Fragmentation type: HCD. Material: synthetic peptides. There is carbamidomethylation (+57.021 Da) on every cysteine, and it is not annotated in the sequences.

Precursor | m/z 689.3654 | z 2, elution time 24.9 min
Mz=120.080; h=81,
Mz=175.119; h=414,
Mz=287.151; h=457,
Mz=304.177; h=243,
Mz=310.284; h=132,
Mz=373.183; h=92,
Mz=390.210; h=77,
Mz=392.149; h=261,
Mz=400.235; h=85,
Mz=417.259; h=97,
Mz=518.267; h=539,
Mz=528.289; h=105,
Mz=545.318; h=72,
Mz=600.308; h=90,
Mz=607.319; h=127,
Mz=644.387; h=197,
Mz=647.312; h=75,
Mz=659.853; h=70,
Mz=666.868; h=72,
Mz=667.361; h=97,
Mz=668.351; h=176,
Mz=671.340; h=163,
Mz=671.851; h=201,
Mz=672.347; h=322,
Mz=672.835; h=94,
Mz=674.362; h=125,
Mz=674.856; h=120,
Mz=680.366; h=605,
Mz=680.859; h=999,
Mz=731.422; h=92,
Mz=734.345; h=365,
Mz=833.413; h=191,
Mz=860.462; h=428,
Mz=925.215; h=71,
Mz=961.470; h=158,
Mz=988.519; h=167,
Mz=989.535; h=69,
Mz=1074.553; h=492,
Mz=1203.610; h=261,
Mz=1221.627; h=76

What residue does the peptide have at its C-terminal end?
Arginine [R].

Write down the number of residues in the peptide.
Length: 11 residues.

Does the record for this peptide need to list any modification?
No reportable modification.

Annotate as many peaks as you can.
| m/z | ion |
|---|---|
| 120.08 | Imm-F |
| 175.12 | y1 |
| 287.15 | b2-NH3 |
| 304.18 | b2 |
| 373.18 | y3-NH3 |
| 390.21 | y3 |
| 400.24 | b3-NH3 |
| 417.26 | b3 |
| 518.27 | y4 |
| 528.29 | b4-NH3 |
| 545.32 | b4 |
| 607.32 | y10-NH3^2+ |
| 644.39 | b5 |
| 647.31 | y5 |
| 680.37 | parent-H2O^2+ |
| 680.86 | parent-NH3^2+ |
| 731.42 | b6 |
| 734.35 | y6 |
| 833.41 | y7 |
| 860.46 | b7 |
| 961.47 | y8 |
| 988.52 | b8 |
| 1074.55 | y9 |
| 1203.61 | b10 |

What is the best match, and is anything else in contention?
FRLQVSEQSQR 99%

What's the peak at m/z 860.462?
m/z 860.462 is b7: the first 7 residues (FRLQVSE), charge 1+.

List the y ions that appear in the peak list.
y1, y3, y4, y5, y6, y7, y8 and y9.

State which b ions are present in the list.
b2, b3, b4, b5, b6, b7, b8 and b10.